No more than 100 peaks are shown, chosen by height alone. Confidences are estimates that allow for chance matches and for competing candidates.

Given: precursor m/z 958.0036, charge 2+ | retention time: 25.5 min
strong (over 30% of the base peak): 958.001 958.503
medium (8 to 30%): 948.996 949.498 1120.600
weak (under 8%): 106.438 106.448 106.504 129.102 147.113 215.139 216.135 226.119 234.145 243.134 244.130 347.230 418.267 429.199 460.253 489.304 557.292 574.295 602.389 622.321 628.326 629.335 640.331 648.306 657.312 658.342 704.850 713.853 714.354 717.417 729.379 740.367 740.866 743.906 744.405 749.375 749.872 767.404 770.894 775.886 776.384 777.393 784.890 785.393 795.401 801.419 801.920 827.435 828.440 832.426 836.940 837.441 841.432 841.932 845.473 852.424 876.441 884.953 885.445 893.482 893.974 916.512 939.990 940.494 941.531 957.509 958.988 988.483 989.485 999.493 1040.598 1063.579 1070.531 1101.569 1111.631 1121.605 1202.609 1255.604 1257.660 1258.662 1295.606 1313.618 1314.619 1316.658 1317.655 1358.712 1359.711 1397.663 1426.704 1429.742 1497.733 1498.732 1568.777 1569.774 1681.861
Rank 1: ELADKTHGFAGADLAALSK (0.99)
Chemical formula: C84H135N23O28; Theoretical neutral mass: 1913.9847 Da; Precursor mass error: +4.2 ppm; Intensity explained: 89%; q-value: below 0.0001; Protein: CDC48 cell division cycle protein family member (MMP0176, Q6M0U2); Organism: Methanococcus maripaludis; Observed mass: 1913.993 Da
Assignments: y1 +K (147.113), y2 +S (234.145), y3 +L (347.230), y4 +A (418.267), y5 +A (489.304), y6 +L (602.389), y7 +D (717.417), y9 +GA (845.473), y10 +A (916.512), y11 +F (1063.579), y12 +G (1120.600), y13 +H (1257.660), y14 +T (1358.712), y15 2+ +K (743.906), y16 2+ +D (801.419), y17 2+ +A (836.940), y18 2+ +L (893.482), b2 +EL (243.134), b4 +AD (429.199), b5 +K (557.292), b6 +T (658.342), b7 +H (795.401), b8 +G (852.424), b9 +F (999.493), b10 +A (1070.531), b13 +GAD (1313.618), b13 2+ (657.312), b14 +L (1426.704), b14 2+ (713.853), b15 +A (1497.733), b15 2+ (749.375), b16 +A (1568.777), b16 2+ (784.890), b17 +L (1681.861), b17 2+ (841.432), b18 2+ +S (884.953), y1-H2O (129.102), y2-H2O (216.135), y9-NH3 (828.440), b6-H2O (640.331), b7-H2O (777.393), b13-H2O (1295.606), b13-H2O 2+ (648.306), b14-H2O 2+ (704.850), b15-H2O 2+ (740.367), b16-H2O 2+ (775.886), b17-H2O 2+ (832.426), b18-NH3 2+ (876.441), a2 (215.139), a7 (767.404), p-H2O 2+ (948.996), p 2+ (958.001), internal DK (244.130), b14 2+ isotope (714.354), b15-H2O 2+ isotope (740.866), y15 2+ isotope (744.405), b15 2+ isotope (749.872), b16-H2O 2+ isotope (776.384), b16 2+ isotope (785.393), y16 2+ isotope (801.920), y17 2+ isotope (837.441), b17 2+ isotope (841.932), p-H2O 2+ isotope (949.498), p 2+ isotope (958.503), y12 isotope (1121.605), y13 isotope (1258.662), b13 isotope (1314.619), y14 isotope (1359.711), b15 isotope (1498.732), b16 isotope (1569.774)
Probably co-isolated: VKFEDNAAVIVTPEGTPK, 2+, precursor 958.01. Ions: y7 (729.379), y9 (941.531), y10 (1040.598), y11 (1111.631)

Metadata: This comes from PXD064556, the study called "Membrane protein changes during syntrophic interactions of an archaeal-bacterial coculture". Organisms in this study: Nitratidesulfovibrio vulgaris str. Hildenborough and Methanococcus maripaludis S2. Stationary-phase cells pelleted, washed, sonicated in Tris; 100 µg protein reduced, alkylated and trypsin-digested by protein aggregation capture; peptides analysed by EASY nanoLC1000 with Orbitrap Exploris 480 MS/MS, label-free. Digestion was done with trypsin. The instrument was Orbitrap Exploris 480, and the fragmentation method was HCD.